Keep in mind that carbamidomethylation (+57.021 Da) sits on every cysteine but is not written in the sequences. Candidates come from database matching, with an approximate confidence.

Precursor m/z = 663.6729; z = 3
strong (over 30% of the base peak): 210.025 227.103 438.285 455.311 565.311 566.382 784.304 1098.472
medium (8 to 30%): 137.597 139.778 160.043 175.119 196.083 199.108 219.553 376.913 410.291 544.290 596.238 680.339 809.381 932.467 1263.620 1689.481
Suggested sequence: RLPAKPEVSSDEDVQYR [90%]
Modifications: none; Molecular formula: C85H137N25O30; Calculated monoisotopic mass: 1987.9963 Da; Precursor mass error: +0.3 ppm; Matched intensity: 61%; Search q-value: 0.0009; Protein: Trifunctional enzyme subunit alpha, mitochondrial (Hadha, Q8BMS1); Species: Mus musculus; Observed mass: 1987.997 Da; Peptide ends: one end was not made by the enzyme
Ions assigned: 175.119 is y_1, 199.108 is internal PE-CO, 227.103 is internal PE, 410.291 is a_4, 438.285 is b_4, 565.311 is y_4, 566.382 is b_5, 680.339 is y_5, 809.381 is y_6, 1098.472 is y_9

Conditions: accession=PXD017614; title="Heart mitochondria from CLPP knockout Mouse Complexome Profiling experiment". The sample was obtained from Mus musculus. Sample conditions: material: heart mitochondria; extract: digitonin, BN-PAGE gel slices. Digestion: trypsin. Spectrometer: Q Exactive. Processing: isotope clusters collapsed and converted to charge 1; other peaks left as measured.